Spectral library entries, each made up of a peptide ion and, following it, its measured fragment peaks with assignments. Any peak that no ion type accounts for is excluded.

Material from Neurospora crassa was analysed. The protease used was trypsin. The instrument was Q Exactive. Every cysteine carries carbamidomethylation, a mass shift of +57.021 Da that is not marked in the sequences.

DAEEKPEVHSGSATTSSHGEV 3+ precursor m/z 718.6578
{110.072, 1000} immonium H
{187.072, 405} b2
{159.077, 354} a2
{240.135, 171} int. EK-18
{441.209, 144} y4
{316.114, 132} b3
{898.417, 114} b8
{1119.497, 104} y12
{259.093, 99} int. EE
{227.103, 89} int. PE
{102.056, 87} immonium E
{799.356, 86} b7
{326.172, 74} int. PEV
{225.098, 71} int. HS
{195.088, 68} int. HG
{445.156, 65} b4
{454.266, 62} int. KPEV
{791.355, 59} y16(2+)
{782.347, 51} y16-18(2+)
{518.240, 48} b9(2+)
{1032.452, 46} y11
{615.270, 44} y6
{324.130, 44} int. HGE
{241.083, 43} int. EE-18
{716.316, 42} y7
{237.135, 40} int. VH
{201.088, 40} int. AE
{573.252, 25} b5
{258.143, 23} int. EK
{619.773, 23} y13-18(2+)
{528.242, 22} y5
{625.275, 21} b12-17(2+)
{231.098, 20} int. EE-28
{817.361, 20} y8
{550.264, 20} int. PEVHS
{199.108, 20} int. PE-28
{173.092, 19} int. AT
{1105.487, 19} b10-17
{628.780, 19} y13(2+)
{288.117, 17} a3
{781.330, 17} b7-18
{848.384, 17} b17-18(2+)
{463.231, 16} int. PEVH
{282.121, 16} int. HSG
{1256.559, 16} y13
{229.119, 16} y2-18
{870.425, 16} a8
{888.401, 16} y9
{561.755, 15} b10(2+)
{855.395, 15} y17(2+)
{1014.455, 15} y11-18
{678.314, 14} y14(2+)
{581.266, 13} b11-18(2+)
{306.119, 13} int. HGE-18
{590.267, 13} b11(2+)
Conf.: 99%

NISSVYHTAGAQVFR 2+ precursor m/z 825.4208
{200.140, 1000} a2
{849.456, 770} y8
{136.076, 738} immonium Y
{228.135, 690} b2
{110.072, 667} immonium H
{986.517, 632} y9
{1149.578, 544} y10
{175.120, 481} y1
{748.409, 407} y7
{677.377, 256} y6
{1422.722, 200} y13
{484.756, 194} y9-18(2+)
{120.081, 184} immonium F
{301.130, 153} int. YH
{384.187, 151} b4-18
{483.255, 131} b5-18
{1335.656, 128} y12
{183.113, 116} int. IS-18
{239.115, 104} int. HT
{493.764, 97} y9(2+)
{297.157, 59} b3-18
{212.104, 56} int. TAG-18
{230.113, 51} int. TAG
{315.165, 51} b3
{712.362, 49} y13(2+) M+1
{968.498, 47} y9-18
{322.188, 47} y2
{1132.565, 44} y10-17
{112.087, 42} immonium R-17
{1131.570, 41} y10-18
{211.109, 38} b2-17
{831.441, 38} y8-18
{101.072, 36} immonium Q
{273.135, 35} int. YH-28
{711.854, 33} y13(2+)
{201.125, 32} int. IS
Conf.: 99%

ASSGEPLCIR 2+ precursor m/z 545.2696
{658.372, 1000} y5
{175.120, 387} y1
{931.469, 167} y8
{329.689, 160} y5(2+)
{844.435, 147} y7
{448.234, 125} y3
{131.082, 112} a2
{102.056, 106} immonium E
{159.077, 102} b2
{371.177, 85} int. PLC
{561.319, 82} y4
{641.345, 79} y5-17
{288.203, 61} y2
{141.066, 60} b2-18
{158.093, 59} y1-17
{228.098, 56} b3-18
{431.212, 44} y3-17
{787.411, 41} y6
{285.120, 38} b4-18
{133.043, 26} immonium C(cam)
{112.088, 25} immonium R-17
{484.256, 24} int. PLCI
{271.177, 14} y2-17
Conf.: 99%

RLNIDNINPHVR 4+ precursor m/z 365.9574
{175.120, 1000} y1
{384.236, 902} b3
{508.300, 692} y4
{110.072, 551} immonium H
{622.344, 342} y5
{270.193, 269} b2
{469.325, 257} a4
{274.188, 252} y2
{254.654, 216} y4(2+)
{112.087, 199} immonium R-17
{356.243, 192} a3
{158.093, 169} y1-17
{411.247, 143} y3
{157.109, 140} y1-18
{242.198, 126} a2
{206.128, 95} y3(2+)
{497.319, 94} b4
{253.167, 75} b2-17
{311.676, 38} y5(2+)
{127.088, 36} b2-17(2+)
Conf.: 99%